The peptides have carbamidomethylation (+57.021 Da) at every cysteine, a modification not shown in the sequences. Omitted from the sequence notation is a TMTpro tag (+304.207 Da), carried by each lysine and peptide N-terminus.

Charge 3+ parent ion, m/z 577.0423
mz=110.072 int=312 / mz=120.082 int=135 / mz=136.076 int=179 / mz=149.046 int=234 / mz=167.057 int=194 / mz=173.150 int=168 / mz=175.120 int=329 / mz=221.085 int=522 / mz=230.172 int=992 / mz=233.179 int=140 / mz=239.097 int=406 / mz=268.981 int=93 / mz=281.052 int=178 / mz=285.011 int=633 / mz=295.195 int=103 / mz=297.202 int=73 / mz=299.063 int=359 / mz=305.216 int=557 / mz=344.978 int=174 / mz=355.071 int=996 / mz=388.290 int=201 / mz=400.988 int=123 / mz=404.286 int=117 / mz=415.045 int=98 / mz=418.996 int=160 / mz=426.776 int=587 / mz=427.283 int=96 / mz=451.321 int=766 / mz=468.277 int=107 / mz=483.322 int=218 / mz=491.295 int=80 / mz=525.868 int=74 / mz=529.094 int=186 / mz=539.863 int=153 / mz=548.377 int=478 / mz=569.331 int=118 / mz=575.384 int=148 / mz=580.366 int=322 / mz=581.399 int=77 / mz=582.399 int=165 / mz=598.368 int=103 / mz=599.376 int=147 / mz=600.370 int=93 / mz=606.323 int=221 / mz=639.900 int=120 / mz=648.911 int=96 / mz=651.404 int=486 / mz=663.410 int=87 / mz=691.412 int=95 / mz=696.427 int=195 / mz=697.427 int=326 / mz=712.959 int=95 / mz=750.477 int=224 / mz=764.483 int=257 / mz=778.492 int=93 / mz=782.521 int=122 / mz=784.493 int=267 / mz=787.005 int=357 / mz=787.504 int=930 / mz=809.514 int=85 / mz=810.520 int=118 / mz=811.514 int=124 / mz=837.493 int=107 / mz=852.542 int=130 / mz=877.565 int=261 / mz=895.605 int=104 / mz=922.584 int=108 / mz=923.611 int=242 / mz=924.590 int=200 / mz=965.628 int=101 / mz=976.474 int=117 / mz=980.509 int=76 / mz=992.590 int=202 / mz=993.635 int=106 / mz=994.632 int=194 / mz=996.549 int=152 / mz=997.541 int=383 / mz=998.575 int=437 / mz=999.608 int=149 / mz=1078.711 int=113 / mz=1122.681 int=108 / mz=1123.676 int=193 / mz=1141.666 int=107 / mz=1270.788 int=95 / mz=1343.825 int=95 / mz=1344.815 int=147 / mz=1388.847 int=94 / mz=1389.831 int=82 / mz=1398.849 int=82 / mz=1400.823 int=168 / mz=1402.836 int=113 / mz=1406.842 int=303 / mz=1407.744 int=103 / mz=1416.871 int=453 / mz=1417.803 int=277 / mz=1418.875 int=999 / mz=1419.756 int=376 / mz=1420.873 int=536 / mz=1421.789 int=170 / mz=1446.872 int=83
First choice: KDLLAEK (prob. 99%)
PTMs: only the fixed ones
Chemical formula: C60[13C]21H140N12[15N]6O21
Monoisotopic mass: 1728.0967 Da
Precursor error: +4.8 ppm
Matched intensity: 19%
Cleavages seen: 6 of 6
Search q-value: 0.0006
Precursor neutral mass: 1728.105 Da
Labelled peaks: y1 (451.321) | y2 (580.366) | y3 (651.404) | y4 (764.483) | y5 (877.565) | y6 (992.590) | b2 (852.542) | b2^2+ (426.776) | b3 (965.628) | b3^2+ (483.322) | b4 (1078.711) | b4^2+ (539.863) | b5^2+ (575.384) | b6^2+ (639.900) | tag ion (305.216)

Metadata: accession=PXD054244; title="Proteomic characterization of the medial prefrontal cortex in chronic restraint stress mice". The sample derives from Mus musculus. Proteins were cut into peptides with trypsin. Spectrometer: Orbitrap Fusion Lumos.